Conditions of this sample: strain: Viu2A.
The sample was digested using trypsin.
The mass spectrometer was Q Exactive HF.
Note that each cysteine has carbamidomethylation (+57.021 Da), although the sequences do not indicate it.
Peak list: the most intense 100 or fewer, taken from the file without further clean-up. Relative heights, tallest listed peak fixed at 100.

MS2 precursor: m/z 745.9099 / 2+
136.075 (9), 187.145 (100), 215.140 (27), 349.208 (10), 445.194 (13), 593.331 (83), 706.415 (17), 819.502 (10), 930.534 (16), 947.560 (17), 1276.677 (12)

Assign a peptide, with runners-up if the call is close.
{"TLDDVQLLPFTTK": "99%"}

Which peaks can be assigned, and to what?
ion	m/z
a2	187.145
y5	593.331
b2	215.140
y6	706.415
y8	947.560
y8-NH3	930.534
b4	445.194
y11	1276.677
y7	819.502
y3	349.208